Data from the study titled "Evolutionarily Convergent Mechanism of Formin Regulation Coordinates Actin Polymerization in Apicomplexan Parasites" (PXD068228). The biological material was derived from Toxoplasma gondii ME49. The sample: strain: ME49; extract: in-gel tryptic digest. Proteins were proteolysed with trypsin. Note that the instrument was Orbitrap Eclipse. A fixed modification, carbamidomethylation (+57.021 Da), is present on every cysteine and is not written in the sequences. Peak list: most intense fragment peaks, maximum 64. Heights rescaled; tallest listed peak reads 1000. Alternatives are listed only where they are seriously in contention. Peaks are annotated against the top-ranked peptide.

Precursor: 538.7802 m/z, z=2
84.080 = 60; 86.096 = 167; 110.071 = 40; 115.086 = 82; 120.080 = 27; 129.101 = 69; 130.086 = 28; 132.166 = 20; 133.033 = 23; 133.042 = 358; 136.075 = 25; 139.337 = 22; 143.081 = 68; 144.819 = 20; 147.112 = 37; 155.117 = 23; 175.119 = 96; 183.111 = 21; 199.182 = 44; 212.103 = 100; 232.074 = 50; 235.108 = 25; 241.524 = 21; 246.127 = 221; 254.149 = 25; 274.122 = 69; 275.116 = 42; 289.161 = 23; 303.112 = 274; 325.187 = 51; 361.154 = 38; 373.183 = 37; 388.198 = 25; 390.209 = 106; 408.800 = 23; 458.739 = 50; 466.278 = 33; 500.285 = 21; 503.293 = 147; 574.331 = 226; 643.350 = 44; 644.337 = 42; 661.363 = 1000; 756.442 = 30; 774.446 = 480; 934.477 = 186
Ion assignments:
- y6, 661.363
- y7, 774.446
- immonium C(cam), 133.042
- b3, 303.112
- y5, 574.331
- internal CL-CO, 246.127
- y8, 934.477
- immonium L/I, 86.096
- y4, 503.293
- y3, 390.209
- y1, 175.119
- a2, 115.086
- internal CL, 274.122
- b2, 143.081
- internal AC, 232.074
- y8-H2O++, 458.739
- y6-H2O, 643.350
- a3, 275.116
- y6-NH3, 644.337
- internal CLS, 361.154
- y3-NH3, 373.183
- y7-H2O, 756.442
- y2, 289.161
Likeliest peptide: AACLSALTNR
Chance of being right: 99%
Explained intensity: 83%
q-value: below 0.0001